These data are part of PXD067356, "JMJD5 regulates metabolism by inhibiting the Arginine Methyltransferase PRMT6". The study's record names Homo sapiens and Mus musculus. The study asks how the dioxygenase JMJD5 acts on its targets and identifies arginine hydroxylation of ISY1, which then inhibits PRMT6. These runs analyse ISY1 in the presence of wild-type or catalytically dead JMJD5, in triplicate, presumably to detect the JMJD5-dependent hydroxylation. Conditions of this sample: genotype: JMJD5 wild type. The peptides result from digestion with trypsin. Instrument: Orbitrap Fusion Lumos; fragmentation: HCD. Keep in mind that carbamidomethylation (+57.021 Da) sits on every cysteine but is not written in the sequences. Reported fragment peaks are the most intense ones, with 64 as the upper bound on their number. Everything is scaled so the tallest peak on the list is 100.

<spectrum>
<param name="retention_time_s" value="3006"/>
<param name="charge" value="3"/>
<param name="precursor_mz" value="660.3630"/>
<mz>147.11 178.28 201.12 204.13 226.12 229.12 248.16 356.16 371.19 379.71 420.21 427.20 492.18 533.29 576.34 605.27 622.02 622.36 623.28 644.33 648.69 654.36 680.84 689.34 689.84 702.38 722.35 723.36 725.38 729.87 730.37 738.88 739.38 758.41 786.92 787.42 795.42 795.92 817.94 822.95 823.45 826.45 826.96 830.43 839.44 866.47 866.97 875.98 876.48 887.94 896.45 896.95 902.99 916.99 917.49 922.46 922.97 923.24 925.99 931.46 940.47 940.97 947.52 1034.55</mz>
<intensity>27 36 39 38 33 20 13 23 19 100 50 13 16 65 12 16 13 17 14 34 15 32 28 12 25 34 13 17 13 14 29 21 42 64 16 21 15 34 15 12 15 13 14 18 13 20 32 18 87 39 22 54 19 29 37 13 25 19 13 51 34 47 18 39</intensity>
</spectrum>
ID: DIVALMVRRAYDIAGSTK
P(correct): 0.90
Modifications: none
Monoisotopic mass: 1978.0670 Da
Bond coverage: 7 of 17
Residues the ladder does not order: A4-D12, I13-G15
Peak annotations: 201.12: a2; 917.49: b17^2+i; 702.38: b12^2; 866.97: b16^2+i; 654.36: parent-H2O^3; 916.99: b17^2; 147.11: y1; 866.47: b16^2; 229.12: b2; 875.98: y16^2; 622.36: y17^3+i; 817.94: y15-NH3^2; 823.45: b15^2+i; 826.96: y15^2+i; 725.38: y13-H2O^2; 622.02: y17^3; 248.16: y2; 826.45: y15^2; 822.95: b15^2; 576.34: y6
Likely also present: EQDHLVEEVARAVLSDSPQLSEGK/4 at m/z 659.83, with 204.13: y2; 420.21: y4; 533.29: y5; 623.28: b5; 722.35: b6; 758.41: y7